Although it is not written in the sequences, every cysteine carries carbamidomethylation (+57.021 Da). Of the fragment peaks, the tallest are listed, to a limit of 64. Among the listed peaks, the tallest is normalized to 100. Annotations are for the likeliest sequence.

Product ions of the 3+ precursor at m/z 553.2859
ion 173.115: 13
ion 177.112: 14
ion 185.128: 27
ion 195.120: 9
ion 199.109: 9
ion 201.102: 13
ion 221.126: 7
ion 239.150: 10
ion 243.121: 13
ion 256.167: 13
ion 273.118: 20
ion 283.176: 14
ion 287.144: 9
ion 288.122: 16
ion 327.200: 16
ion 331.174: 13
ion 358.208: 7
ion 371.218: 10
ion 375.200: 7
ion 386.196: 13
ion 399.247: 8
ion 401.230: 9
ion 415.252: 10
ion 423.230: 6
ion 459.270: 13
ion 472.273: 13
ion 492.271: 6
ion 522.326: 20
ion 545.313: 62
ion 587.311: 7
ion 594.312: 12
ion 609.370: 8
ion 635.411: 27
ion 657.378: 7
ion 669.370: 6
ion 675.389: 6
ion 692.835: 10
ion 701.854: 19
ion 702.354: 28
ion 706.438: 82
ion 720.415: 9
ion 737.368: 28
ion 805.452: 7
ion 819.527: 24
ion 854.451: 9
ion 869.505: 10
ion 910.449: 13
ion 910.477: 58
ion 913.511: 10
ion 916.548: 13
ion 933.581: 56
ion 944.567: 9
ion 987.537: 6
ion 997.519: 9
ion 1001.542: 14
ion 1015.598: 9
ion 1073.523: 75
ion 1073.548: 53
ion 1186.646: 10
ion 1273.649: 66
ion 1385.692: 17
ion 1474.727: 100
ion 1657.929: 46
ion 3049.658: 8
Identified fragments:
609.370  y5
910.477  y8
1073.548  y9
1186.646  y10
1273.649  y11
701.854  y12^2
737.368  y13^2
185.128  b2
256.167  b3
720.415  y6-18
1385.692  y12-17
692.835  y12-18^2
288.122  AES internal
702.354  y12^2+i
First choice: ALAESIYGDEHALLR
Confidence in the match: very strong, 99%
Alternatives: nothing close
PTMs: none; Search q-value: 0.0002

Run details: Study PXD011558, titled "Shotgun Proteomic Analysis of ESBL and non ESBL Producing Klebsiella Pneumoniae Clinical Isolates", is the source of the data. Organism of origin: Klebsiella pneumoniae subsp. pneumoniae KP5-1. Proteolysis was carried out with trypsin. Instrument of acquisition: TripleTOF 5600.